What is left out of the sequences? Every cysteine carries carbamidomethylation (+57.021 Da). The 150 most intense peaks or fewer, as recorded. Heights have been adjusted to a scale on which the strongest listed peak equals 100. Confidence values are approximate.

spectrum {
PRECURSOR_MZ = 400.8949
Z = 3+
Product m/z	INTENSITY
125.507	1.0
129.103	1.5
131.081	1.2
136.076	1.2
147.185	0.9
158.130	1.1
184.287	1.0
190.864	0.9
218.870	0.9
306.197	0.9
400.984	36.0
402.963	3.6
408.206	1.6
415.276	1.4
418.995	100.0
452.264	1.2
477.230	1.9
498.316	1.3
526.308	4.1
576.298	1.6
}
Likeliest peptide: RLQQVVSENK 0.90
Modified residues: none; Mass error: +0.5 ppm; Share of listed intensity explained: 7%; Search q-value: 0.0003; Protein: Centromere-associated protein E-like isoform X1 (LOC113505257, A0A7E5WSC0); Organism: Trichoplusia ni
Peak labels: y2++ +NK = 131.081 | y4 +SE = 477.230 | y5 +V = 576.298 | b4 = 526.308 | y1-H2O = 129.103 | a4 = 498.316

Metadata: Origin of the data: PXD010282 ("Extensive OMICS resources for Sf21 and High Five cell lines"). Species in the dataset: Spodoptera frugiperda and Trichoplusia ni. Experimental condition: strain: High Five; material: cells; extract: tryptic peptides, high pH reversed-phase prefractionated; method: MaxQuant Andromeda peak list, HCD FTMS. enzyme=trypsin. Note that fragments of known charge are reported as if singly charged.